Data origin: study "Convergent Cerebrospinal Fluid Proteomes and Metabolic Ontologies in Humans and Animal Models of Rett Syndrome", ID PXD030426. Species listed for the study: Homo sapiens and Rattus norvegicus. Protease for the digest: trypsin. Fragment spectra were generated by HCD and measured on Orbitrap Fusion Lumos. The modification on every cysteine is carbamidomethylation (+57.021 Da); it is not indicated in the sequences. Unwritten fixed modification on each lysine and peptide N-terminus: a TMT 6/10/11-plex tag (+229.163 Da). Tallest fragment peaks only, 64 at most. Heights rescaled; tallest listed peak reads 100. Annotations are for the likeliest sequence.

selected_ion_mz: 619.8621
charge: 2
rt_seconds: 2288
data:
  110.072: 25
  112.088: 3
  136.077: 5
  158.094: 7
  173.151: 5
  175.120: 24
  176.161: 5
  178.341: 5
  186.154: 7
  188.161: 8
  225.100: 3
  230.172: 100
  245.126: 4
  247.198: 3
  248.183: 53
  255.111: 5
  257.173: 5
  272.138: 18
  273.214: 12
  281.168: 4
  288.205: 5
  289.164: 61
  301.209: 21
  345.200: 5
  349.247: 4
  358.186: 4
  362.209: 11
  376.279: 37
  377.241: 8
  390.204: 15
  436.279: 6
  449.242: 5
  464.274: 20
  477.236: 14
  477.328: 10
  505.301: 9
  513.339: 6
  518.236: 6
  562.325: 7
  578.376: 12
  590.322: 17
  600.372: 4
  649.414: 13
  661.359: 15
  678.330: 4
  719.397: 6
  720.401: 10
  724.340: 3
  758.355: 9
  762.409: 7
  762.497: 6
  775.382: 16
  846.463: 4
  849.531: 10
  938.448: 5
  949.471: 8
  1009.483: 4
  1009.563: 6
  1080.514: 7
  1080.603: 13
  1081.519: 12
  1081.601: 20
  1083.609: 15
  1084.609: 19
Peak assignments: 376.279 = y1; 477.328 = y2; 578.376 = y3; 649.414 = y4; 762.497 = y5; 849.531 = y6; 390.204 = b1; 477.236 = b2; 590.322 = b3; 661.359 = b4; 762.409 = b5; 362.209 = a1; 449.242 = a2; 562.325 = a3; 230.172 = whole tag
Likeliest peptide: CSLATTK (99%)
Modified residues: only the fixed ones; Elemental formula: C47[13C]8H97N11[15N]2O16S; Theoretical neutral mass: 1237.7106 Da; Precursor error: -0.8 ppm; Share of listed intensity explained: 35%; Bonds covered: 6 of 6; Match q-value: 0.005; Neutral mass: 1237.710 Da; Peptide ends: one end was not made by the enzyme; Residues whose order the peaks leave open: none